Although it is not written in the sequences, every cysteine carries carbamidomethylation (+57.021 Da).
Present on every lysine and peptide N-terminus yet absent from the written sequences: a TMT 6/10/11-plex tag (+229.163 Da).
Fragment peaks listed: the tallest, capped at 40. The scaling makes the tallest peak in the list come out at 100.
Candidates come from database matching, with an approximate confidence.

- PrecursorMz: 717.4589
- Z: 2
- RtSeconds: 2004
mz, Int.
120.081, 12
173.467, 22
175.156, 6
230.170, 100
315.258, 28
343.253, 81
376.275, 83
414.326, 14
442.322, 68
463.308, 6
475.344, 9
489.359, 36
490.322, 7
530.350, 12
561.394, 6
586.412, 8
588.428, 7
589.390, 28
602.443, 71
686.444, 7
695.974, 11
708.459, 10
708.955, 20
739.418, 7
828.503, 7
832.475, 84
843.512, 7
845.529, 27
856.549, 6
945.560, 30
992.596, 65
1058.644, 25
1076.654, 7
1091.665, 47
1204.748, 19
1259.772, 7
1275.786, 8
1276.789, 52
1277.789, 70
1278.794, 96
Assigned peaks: 376.275 -> y(1) +K, 489.359 -> y(2) +L, 602.443 -> y(3) +L, 845.529 -> y(5) +QD, 992.596 -> y(6) +F, 1091.665 -> y(7) +V, 343.253 -> b(1) +L, 442.322 -> b(2) +V, 589.390 -> b(3) +F, 832.475 -> b(5) +QD, 945.560 -> b(6) +L, 1058.644 -> b(7) +L, 828.503 -> y(5)-NH3, 315.258 -> a(1), 414.326 -> a(2), 561.394 -> a(3), 708.459 -> parent-H2O++, 120.081 -> Imm-F, 230.170 -> whole tag
Rank 1: LVFQDLLK
Confidence: firm
Modified residues: only the fixed ones | Molecular formula: C63[13C]8H118N12[15N]2O16 | Calculated mass: 1432.9059 Da | Explained intensity: 68% | Source protein: Nucleoporin NUP188 (NUP188, G0SFH5) | Organism: Chaetomium thermophilum | Observed mass: 1432.903 Da

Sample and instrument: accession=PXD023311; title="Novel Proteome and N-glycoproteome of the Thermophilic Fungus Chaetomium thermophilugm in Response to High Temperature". The sample material stems from Thermochaetoides thermophila. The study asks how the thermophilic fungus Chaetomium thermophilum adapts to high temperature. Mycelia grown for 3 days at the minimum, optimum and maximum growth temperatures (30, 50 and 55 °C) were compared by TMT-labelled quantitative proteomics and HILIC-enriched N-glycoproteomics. Sample conditions: strain: CGMCC 3.17990; material: mycelium; medium: CCM medium; time: 3 days growth; temperature: 30, 50 and 55 °C mixed in one TMT set; fraction: 4. The proteins underwent trypsin digestion. The instrument in this experiment was Q Exactive Plus; ions were fragmented by HCD.